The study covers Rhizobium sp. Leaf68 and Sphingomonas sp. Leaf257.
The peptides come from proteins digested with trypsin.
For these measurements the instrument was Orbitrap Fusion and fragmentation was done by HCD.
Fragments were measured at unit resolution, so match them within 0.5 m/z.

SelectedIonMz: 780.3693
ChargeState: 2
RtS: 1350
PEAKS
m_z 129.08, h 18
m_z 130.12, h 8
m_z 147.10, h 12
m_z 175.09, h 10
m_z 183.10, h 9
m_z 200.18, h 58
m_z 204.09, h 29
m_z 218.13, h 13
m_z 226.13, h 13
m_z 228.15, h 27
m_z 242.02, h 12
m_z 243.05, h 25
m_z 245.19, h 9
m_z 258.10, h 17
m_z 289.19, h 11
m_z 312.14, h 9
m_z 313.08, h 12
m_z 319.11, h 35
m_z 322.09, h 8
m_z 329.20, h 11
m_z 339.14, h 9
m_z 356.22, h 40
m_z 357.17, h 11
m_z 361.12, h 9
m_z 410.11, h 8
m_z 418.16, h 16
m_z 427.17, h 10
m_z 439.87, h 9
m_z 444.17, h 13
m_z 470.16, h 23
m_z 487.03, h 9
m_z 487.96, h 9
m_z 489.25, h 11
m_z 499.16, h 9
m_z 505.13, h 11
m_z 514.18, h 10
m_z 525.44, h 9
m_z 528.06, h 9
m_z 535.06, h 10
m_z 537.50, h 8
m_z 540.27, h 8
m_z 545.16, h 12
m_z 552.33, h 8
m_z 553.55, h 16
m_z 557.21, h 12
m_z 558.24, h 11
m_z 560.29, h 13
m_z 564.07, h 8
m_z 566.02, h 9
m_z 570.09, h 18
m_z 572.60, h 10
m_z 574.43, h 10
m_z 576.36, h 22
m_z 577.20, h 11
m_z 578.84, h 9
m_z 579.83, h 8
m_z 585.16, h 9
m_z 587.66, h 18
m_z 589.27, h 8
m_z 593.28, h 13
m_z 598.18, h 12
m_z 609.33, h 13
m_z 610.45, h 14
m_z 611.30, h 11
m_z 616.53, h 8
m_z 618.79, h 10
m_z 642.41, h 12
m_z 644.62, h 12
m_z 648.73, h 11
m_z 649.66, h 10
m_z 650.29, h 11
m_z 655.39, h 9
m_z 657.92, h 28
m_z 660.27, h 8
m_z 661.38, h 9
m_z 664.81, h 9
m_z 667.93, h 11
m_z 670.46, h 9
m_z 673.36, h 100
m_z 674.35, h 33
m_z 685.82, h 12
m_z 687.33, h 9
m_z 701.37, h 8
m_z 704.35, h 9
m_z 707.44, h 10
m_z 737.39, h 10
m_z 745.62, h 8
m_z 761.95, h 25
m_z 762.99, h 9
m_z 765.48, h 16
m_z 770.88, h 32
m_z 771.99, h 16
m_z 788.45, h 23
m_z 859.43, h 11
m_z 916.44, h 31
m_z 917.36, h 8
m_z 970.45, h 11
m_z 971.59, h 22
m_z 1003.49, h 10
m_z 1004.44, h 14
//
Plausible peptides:
#1 NLQNSSGADPSAVN[Deamidated]GK | 0.99
Monoisotopic mass: 1558.7223 Da | Precursor error: +1.1 ppm | Bond coverage: 14 of 15 | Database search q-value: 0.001 | Protein: TonB-dependent receptor (N4G62_00140, A0ABU5LKH5) | Observed mass: 1558.724 Da
Annotation: 129.08 y1-H2O+, 147.10 y1+, 200.18 a2+, 204.09 y2+, 228.15 b2+, 319.11 y3+, 339.14 b3-NH3+, 356.22 b3+, 357.17 b3+ M+1, 418.16 y4+, 470.16 b4+, 489.25 y5+, 540.27 b5-NH3+, 557.21 b5+, 576.36 y6+, 673.36 y7+, 674.35 y7+ M+1, 701.37 b7+, 770.88 precursor-H2O++, 788.45 y8+, 859.43 y9+, 916.44 y10+, 917.36 y10+ M+1, 1003.49 y11+